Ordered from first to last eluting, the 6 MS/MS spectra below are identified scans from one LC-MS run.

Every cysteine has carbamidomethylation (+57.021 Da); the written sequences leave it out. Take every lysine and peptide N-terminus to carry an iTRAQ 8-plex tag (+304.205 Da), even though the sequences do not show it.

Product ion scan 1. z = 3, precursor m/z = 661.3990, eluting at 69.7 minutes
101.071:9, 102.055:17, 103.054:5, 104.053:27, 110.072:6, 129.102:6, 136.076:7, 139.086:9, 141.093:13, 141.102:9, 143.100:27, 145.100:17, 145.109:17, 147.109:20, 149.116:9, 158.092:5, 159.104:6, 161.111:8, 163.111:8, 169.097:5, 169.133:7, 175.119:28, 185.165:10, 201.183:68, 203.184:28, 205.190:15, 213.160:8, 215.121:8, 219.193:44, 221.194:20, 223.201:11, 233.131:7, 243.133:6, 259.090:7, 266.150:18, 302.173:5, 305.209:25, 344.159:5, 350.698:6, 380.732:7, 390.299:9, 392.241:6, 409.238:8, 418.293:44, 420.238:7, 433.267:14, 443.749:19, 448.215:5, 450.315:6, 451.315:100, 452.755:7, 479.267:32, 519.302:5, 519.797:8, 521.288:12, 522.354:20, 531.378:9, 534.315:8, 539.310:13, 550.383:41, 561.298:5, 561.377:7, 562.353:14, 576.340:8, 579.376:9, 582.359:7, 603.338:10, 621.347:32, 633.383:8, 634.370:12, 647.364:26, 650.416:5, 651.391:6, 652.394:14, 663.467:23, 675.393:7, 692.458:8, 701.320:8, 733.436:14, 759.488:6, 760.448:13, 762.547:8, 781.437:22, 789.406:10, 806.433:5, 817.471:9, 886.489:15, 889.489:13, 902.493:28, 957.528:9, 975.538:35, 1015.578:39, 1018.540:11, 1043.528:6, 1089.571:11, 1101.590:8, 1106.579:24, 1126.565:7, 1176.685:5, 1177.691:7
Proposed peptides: {"QTSPVSAMLVLVK with an M+1 precursor": "99%"}
Observed mass: 1981.175 Da (M+1 peak)
Marked peaks: 451.315 [y_1 +K], 550.383 [y_2 +V], 663.467 [y_3 +L], 433.267 [b_1 +Q], 534.315 [b_2 +T], 621.347 [b_3 +S], 817.471 [b_5 +PV], 975.538 [b_7 +SA], 1106.579 [b_8 +M], 603.338 [b_3-H2O], 886.489 [b_6-H2O], 957.528 [b_7-H2O], 101.071 [Q immonium], 104.053 [M immonium], 305.209 [intact tag]

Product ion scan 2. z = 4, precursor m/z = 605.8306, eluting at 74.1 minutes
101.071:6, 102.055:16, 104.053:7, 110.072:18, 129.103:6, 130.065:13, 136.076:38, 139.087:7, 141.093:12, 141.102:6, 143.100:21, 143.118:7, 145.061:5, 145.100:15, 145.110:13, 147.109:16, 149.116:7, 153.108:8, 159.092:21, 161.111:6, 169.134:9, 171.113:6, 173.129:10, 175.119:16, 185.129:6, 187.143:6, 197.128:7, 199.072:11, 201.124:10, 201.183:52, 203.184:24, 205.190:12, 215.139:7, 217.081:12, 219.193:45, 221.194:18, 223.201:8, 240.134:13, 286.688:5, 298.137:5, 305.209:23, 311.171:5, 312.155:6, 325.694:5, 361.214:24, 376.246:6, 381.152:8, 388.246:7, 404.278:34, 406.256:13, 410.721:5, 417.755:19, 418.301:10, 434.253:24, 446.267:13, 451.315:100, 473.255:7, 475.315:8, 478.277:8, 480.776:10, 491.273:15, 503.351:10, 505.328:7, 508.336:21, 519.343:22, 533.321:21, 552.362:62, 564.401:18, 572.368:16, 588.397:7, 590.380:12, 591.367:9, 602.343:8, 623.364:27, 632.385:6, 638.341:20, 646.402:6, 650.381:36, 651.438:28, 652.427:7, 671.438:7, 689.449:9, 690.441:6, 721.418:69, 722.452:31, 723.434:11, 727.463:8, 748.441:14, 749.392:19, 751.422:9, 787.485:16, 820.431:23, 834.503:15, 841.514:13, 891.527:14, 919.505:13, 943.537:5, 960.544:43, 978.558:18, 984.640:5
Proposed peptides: {"EVSEAVVDTLESEYLK with an M+1 precursor": "99%"}
Observed mass: 2419.293 Da (M+1 peak)
Marked peaks: 451.315 [y_1 +K], 564.401 [y_2 +L], 727.463 [y_3 +Y], 943.537 [y_5 +SE], 434.253 [b_1 +E], 533.321 [b_2 +V], 749.392 [b_4 +SE], 820.431 [b_5 +A], 919.505 [b_6 +V], 602.343 [b_3-H2O], 406.256 [a_1], 505.328 [a_2], 102.055 [E immonium], 136.076 [Y immonium], 305.209 [intact tag]

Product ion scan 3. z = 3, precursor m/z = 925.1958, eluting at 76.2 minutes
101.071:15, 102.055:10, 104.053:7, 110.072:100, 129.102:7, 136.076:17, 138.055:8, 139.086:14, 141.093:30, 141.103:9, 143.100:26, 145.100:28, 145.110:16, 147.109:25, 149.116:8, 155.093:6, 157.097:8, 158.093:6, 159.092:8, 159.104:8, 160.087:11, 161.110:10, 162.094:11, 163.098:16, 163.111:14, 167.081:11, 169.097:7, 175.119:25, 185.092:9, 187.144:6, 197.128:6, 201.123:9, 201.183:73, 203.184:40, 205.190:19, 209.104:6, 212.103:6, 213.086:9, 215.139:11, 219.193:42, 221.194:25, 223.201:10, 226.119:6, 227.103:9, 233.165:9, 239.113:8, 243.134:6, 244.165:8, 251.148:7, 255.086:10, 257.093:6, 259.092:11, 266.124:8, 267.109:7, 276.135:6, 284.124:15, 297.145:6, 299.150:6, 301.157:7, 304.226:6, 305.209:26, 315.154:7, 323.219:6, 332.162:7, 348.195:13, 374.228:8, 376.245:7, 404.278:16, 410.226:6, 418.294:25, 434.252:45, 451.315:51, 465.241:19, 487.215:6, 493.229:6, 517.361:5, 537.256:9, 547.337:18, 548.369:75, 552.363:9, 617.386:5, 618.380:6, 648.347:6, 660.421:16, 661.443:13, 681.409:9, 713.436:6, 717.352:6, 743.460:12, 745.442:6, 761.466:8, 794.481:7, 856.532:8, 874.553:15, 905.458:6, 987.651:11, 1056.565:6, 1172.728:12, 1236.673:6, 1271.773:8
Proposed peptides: {"EILTLLQGVHQGAGFQDIPK with an M+1 precursor": "95%"}
Observed mass: 2772.566 Da (M+1 peak)
Marked peaks: 451.315 [y_1 +K], 548.369 [y_2 +P], 661.443 [y_3 +I], 1236.673 [y_9], 434.252 [b_1 +E], 547.337 [b_2 +I], 660.421 [b_3 +L], 761.466 [b_4 +T], 874.553 [b_5 +L], 987.651 [b_6 +L], 1172.728 [b_8 +QG], 1271.773 [b_9 +V], 1056.565 [b_17 2+], 743.460 [b_4-H2O], 856.532 [b_5-H2O], 276.135 [internal AGF], 101.071 [Q immonium], 102.055 [E immonium], 110.072 [H immonium], 305.209 [intact tag]

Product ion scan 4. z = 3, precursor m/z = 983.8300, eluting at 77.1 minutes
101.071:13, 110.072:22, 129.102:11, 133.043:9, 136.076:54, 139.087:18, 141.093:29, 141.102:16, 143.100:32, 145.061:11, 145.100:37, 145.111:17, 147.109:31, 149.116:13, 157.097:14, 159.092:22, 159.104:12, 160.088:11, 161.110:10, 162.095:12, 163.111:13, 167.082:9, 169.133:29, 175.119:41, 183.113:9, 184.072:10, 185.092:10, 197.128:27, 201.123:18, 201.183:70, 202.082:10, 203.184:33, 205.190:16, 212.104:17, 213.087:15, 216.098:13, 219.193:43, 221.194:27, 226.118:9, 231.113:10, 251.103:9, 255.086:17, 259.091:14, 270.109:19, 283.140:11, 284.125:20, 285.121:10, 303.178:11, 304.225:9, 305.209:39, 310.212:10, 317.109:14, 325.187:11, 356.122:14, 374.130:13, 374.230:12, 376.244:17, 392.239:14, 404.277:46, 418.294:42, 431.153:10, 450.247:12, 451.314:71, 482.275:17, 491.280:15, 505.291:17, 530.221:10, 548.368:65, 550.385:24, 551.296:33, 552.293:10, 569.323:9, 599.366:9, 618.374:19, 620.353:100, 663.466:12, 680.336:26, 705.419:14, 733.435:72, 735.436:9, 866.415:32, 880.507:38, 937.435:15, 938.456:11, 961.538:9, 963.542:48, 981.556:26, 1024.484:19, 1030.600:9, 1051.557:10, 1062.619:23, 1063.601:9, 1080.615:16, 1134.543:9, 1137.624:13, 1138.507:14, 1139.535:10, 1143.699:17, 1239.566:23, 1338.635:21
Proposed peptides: {"SLDIFTVGGSGDGVVTNSAWETFQR with an M+2 precursor": "99%"}
Observed mass: 2948.468 Da (M+2 peak)
Marked peaks: 175.119 [y_1 +R], 303.178 [y_2 +Q], 450.247 [y_3 +F], 551.296 [y_4 +T], 680.336 [y_5 +E], 866.415 [y_6 +W], 937.435 [y_7 +A], 1024.484 [y_8 +S], 1138.507 [y_9 +N], 1239.566 [y_10 +T], 1338.635 [y_11 +V], 392.239 [b_1 +S], 620.353 [b_3 +LD], 733.435 [b_4 +I], 880.507 [b_5 +F], 981.556 [b_6 +T], 1080.615 [b_7 +V], 1137.624 [b_8 +G], 963.542 [b_6-H2O], 1062.619 [b_7-H2O], 184.072 [internal GGS-H2O], 202.082 [internal GGS], 317.109 [internal GSGD], 101.071 [Q immonium], 159.092 [W immonium]

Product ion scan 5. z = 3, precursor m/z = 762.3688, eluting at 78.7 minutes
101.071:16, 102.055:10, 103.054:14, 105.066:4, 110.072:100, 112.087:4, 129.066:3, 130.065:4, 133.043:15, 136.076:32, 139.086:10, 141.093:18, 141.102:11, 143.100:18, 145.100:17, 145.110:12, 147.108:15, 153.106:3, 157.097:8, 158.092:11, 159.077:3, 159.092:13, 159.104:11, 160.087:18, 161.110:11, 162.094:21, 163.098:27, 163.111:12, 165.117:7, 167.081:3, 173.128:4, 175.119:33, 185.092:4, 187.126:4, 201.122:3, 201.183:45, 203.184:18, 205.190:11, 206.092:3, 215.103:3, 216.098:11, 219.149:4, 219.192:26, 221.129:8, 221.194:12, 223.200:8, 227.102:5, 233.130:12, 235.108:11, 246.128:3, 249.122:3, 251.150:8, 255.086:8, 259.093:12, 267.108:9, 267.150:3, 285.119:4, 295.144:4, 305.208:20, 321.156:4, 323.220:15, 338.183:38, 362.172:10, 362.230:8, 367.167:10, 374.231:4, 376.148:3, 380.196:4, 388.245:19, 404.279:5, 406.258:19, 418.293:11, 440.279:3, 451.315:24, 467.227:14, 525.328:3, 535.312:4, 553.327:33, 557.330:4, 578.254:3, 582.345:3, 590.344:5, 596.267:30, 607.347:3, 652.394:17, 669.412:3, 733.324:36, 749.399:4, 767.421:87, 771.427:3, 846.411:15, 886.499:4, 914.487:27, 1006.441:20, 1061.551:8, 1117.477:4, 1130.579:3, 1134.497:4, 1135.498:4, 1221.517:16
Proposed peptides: {"TFVDFFSQCLHEEYR with an M+3 precursor": "99%"}
Observed mass: 2284.085 Da (M+3 peak)
Marked peaks: 175.119 [y_1 +R], 338.183 [y_2 +Y], 467.227 [y_3 +E], 596.267 [y_4 +E], 733.324 [y_5 +H], 367.167 [y_5 2+], 846.411 [y_6 +L], 1006.441 [y_7 +C], 1134.497 [y_8 +Q], 1221.517 [y_9 +S], 406.258 [b_1 +T], 553.327 [b_2 +F], 652.394 [b_3 +V], 767.421 [b_4 +D], 914.487 [b_5 +F], 1061.551 [b_6 +F], 158.092 [y_1-NH3], 321.156 [y_2-NH3], 578.254 [y_4-H2O], 1117.477 [y_8-NH3], 535.312 [b_2-H2O], 749.399 [b_4-H2O], 1130.579 [b_7-H2O], 525.328 [a_2], 886.499 [a_5], 215.103 [internal VD], 216.098 [internal SQ], 235.108 [internal FS], 251.150 [internal LH], 259.093 [internal EE], 267.108 [internal HE], 267.150 [internal FF-CO], 295.144 [internal FF], 362.172 [internal FVD], 101.071 [Q immonium], 102.055 [E immonium], 110.072 [H immonium], 112.087 [R-NH3 immonium], 133.043 [C(cam) immonium], 136.076 [Y immonium], 1135.498 [y_8 isotope]

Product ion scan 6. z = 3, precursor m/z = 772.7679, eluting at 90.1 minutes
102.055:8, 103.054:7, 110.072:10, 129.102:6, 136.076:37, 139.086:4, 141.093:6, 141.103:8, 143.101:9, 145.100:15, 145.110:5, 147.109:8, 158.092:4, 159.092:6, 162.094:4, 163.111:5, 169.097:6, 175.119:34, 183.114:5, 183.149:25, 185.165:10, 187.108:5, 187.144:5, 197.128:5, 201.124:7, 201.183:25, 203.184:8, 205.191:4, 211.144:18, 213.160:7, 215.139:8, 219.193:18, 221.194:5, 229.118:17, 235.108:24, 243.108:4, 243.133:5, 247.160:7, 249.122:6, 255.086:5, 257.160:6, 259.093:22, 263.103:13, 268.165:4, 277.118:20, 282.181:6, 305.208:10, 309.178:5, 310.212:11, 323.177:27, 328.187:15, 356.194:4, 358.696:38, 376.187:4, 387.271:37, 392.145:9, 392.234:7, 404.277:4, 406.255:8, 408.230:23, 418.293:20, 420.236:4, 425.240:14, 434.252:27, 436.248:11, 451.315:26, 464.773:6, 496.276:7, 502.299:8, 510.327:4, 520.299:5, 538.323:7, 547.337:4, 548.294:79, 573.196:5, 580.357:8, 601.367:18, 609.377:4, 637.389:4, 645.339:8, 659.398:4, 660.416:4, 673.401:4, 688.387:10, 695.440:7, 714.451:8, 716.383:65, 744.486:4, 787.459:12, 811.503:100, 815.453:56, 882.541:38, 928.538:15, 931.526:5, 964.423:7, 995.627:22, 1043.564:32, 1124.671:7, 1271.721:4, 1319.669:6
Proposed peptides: {"ENPAVIDFELAPIVDLVR with an M+2 precursor": "99%"}
Observed mass: 2315.282 Da (M+2 peak)
Marked peaks: 175.119 [y_1 +R], 387.271 [y_3 +LV], 502.299 [y_4 +D], 601.367 [y_5 +V], 714.451 [y_6 +I], 811.503 [y_7 +P], 406.255 [y_7 2+], 882.541 [y_8 +A], 995.627 [y_9 +L], 1124.671 [y_10 +E], 1271.721 [y_11 +F], 434.252 [b_1 +E], 548.294 [b_2 +N], 716.383 [b_4 +PA], 815.453 [b_5 +V], 928.538 [b_6 +I], 1043.564 [b_7 +D], 1319.669 [b_9 +FE], 158.092 [y_1-NH3], 257.160 [y_2-NH3], 520.299 [a_2], 787.459 [a_5], 141.103 [internal PA-CO], 169.097 [internal PA], 183.149 [internal PI-CO], 185.165 [internal VI-CO], 201.124 [internal ID-CO], 211.144 [internal PI], 213.160 [internal VI], 215.139 [internal EL-CO], 229.118 [internal ID], 235.108 [internal DF-CO], 243.133 [internal EL], 249.122 [internal FE-CO], 263.103 [internal DF], 268.165 [internal PAV], 277.118 [internal FE], 282.181 [internal LAP], 310.212 [internal PIV], 328.187 [internal VID], 376.187 [internal IDF], 392.145 [internal DFE], 425.240 [internal PIVD], 496.276 [internal PAVID], 538.323 [internal PIVDL], 637.389 [internal PIVDLV], 102.055 [E immonium]

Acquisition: The sample was obtained from Homo sapiens. Conditions of this sample: material: uterosacral ligament connective tissue. The proteins had been digested by trypsin. The measurements were made on Q Exactive.